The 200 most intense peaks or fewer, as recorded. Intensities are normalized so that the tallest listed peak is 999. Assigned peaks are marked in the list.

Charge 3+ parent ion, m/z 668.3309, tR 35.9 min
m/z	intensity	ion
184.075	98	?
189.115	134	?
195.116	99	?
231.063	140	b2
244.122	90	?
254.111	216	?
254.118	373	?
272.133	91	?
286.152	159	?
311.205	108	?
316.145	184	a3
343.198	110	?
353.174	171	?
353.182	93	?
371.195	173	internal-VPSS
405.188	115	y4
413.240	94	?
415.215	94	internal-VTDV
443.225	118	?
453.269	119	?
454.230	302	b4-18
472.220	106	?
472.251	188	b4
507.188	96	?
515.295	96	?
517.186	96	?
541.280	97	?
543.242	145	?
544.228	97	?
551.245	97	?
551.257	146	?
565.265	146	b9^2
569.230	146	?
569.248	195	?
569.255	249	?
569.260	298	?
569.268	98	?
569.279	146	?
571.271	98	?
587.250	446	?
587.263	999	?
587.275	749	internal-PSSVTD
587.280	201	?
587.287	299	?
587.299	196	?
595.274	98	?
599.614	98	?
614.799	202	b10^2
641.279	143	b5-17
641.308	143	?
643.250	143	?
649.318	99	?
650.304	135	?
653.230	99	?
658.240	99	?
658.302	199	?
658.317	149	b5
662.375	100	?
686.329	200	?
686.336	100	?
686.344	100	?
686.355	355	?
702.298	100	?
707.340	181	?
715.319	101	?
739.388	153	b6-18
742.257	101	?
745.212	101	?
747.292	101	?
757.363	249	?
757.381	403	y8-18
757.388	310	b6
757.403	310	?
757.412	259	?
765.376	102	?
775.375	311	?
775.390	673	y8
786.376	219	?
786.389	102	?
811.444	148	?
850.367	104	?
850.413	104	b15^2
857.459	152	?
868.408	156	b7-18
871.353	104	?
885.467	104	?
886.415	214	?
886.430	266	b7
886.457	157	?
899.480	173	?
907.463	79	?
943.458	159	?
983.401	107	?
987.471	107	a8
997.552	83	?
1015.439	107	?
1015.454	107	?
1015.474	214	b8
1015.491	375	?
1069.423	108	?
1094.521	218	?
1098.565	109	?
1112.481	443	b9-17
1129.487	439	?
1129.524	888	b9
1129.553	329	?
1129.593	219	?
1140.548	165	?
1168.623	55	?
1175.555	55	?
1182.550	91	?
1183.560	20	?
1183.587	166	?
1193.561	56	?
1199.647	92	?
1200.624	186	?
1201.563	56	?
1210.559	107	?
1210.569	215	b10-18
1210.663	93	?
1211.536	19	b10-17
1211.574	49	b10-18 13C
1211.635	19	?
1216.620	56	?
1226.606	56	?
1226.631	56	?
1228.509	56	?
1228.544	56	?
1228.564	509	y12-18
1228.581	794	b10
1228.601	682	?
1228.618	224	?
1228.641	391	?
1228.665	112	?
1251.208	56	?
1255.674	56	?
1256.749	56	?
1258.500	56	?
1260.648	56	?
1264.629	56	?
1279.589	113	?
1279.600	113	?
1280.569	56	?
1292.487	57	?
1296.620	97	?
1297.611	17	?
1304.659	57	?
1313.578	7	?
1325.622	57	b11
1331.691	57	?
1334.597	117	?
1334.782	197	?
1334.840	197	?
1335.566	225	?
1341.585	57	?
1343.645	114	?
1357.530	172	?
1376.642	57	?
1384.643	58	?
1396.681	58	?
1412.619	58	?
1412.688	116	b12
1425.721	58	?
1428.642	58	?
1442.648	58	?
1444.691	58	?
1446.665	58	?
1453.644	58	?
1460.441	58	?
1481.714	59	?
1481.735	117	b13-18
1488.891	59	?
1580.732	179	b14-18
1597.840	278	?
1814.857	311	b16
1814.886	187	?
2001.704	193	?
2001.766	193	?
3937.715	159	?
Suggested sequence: DDLKWVEENVPSSVTDVA, 99%
Modified residues: none
Formula: C87H135N21O33
Mass error: +8.9 ppm
Matched intensity: 29%
Cleavages seen: 13 of 17
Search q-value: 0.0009
Residues whose order the peaks leave open: L3-K4, S13-V14, V17-A18

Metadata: Organism: Homo sapiens. Conditions of this sample: run type: fraction series; strain: IHW09063; material: HLA-homozygous B lymphoblastoid cells; medium: RPMI with 15% fetal bovine serum and sodium pyruvate; extract: HLA-DQ-bound peptides (SPVL3 antibody affinity eluate); fraction: RP-HPLC fraction 23. The peptides were analyzed without enzymatic digestion. Recorded on TripleTOF 5600.